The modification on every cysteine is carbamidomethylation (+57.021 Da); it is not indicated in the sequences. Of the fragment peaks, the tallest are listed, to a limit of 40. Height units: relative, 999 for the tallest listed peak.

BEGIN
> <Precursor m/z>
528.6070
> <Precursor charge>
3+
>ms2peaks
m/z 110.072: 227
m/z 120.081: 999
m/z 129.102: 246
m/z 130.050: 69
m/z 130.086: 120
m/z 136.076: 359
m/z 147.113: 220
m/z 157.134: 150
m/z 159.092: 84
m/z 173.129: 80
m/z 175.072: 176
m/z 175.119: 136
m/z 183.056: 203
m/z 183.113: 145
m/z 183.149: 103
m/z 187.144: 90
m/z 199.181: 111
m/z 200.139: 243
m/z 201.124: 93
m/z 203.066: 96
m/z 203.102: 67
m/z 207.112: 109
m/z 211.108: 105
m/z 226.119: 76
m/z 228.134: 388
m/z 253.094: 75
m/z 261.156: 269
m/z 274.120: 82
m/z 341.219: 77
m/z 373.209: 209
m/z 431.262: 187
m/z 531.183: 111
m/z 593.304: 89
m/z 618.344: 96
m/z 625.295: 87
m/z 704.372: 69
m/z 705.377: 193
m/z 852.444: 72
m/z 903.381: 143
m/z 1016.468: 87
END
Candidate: INLNLIYDHDPEK [very high]
Mods: none | Chemical formula: C71H110N18O23 | Mass error: +0.0 ppm | Matched intensity: 40% | Cleavages seen: 7 of 12 | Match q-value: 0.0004
Assignments: H immonium (110.072), y(1)-H2O (129.102), y(1)-NH3 (130.086), Y immonium (136.076), y(1) (147.113), a(2) (200.139), b(2)-NH3 (211.108), b(2) (228.134), b(3) (341.219), y(3) (373.209), internal-YDHD (531.183), y(5) (625.295), y(7) (903.381), y(8) (1016.468)

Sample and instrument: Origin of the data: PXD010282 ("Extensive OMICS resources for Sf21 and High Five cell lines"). The study covers Spodoptera frugiperda and Trichoplusia ni. The protease here was trypsin. Where isotope peaks gave a fragment's charge, it was converted to its singly charged m/z.